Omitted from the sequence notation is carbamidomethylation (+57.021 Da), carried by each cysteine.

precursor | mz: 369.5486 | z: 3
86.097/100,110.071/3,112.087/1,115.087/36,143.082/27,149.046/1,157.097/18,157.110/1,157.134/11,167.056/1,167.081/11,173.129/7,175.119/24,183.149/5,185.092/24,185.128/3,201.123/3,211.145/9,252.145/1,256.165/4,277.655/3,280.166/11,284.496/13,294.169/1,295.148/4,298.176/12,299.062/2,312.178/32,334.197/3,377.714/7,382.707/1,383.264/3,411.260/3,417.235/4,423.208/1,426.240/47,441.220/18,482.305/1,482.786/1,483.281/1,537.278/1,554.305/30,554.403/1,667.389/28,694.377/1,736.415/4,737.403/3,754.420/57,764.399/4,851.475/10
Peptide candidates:
1. AALPSLLEHR (99%)
Monoisotopic mass: 1105.6244 Da
Bonds covered: 8 of 9
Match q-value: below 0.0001
Source protein: Oxidoreductase short-chain type dehydrogenase/reductase (FRAAL4633, Q0RGW1)
Protein positions: 108-117
Organism: Frankia alni
Neutral mass: 1105.624 Da
Order taken from the database: none
Peak identities: 175.119 is y1, 312.178 is y2, 441.220 is y3, 554.305 is y4, 277.655 is y4 2+, 667.389 is y5, 334.197 is y5 2+, 754.420 is y6, 377.714 is y6 2+, 851.475 is y7, 426.240 is y7 2+, 284.496 is y7 3+, 482.786 is y8 2+, 143.082 is b2, 256.165 is b3, 294.169 is y2-H2O, 295.148 is y2-NH3, 423.208 is y3-H2O, 537.278 is y4-NH3, 736.415 is y6-H2O, 417.235 is y7-H2O 2+, 115.087 is a2, 157.097 is int(PS-CO), 157.134 is int(AL-CO), 167.081 is int(PS-H2O), 173.129 is int(SL-CO), 183.149 is int(LP-CO), 185.092 is int(PS), 185.128 is int(AL), 201.123 is int(SL), 211.145 is int(LP), 280.166 is int(LPS-H2O), 298.176 is int(LPS), 411.260 is int(LPSL), 86.097 is imm(L/I), 110.071 is imm(H), 112.087 is imm(R-NH3)

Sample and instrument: This one is from Frankia alni ACN14a. Conditions of this sample: strain: ACN14a. Digestion protease: trypsin. Recorded on Q Exactive.